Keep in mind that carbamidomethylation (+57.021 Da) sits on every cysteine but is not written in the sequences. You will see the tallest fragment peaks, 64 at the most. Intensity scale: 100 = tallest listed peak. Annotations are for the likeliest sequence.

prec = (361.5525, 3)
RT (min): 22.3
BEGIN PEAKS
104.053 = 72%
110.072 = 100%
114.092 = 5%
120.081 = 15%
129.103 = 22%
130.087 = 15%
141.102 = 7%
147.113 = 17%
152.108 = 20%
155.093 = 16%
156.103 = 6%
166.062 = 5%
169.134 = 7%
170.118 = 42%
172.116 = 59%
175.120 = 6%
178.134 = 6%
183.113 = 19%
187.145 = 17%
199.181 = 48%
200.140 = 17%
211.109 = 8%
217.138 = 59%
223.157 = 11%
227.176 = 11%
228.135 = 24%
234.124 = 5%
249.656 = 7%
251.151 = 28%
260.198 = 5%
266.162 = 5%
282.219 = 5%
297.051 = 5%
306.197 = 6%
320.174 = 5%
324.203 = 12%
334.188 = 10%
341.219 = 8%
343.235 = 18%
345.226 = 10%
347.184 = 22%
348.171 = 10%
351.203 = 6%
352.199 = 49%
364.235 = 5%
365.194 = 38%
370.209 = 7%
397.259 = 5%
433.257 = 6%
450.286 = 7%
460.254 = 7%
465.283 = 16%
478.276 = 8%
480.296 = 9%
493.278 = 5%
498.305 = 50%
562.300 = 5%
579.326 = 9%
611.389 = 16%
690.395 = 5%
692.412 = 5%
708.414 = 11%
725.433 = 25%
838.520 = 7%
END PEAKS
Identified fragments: 104.053 (imm(M)) | 110.072 (imm(H)) | 129.103 (y1-H2O) | 130.087 (y1-NH3) | 147.113 (y1) | 217.138 (a2) | 249.656 (y3++) | 306.197 (y4++) | 341.219 (int(LLN)) | 343.235 (y2-H2O) | 365.194 (int(NLH)) | 460.254 (b7-NH3++) | 465.283 (int(LHK[hydroxyisobutyryl])) | 478.276 (int(LNLH)) | 480.296 (y3-H2O) | 498.305 (y3) | 579.326 (int(NLHK[hydroxyisobutyryl])) | 611.389 (y4) | 725.433 (y5) | 838.520 (y6)
ID: MLLNLHK[hydroxyisobutyryl]K [0.90]
Formula: C49H87N13O12S
Explained intensity: 46%
Backbone bonds with an ion: 5 of 7
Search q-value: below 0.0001
Protein match: 26S proteasome non-ATPase regulatory subunit 14 (Psmd14, O35593)
Location: 216-223
Observed mass: 1081.636 Da

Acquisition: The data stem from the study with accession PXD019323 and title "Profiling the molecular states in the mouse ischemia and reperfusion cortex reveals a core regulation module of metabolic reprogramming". Sampled organism(s): Mus musculus. The proteins underwent trypsin digestion. Fragment spectra were generated by HCD and measured on Q Exactive Plus.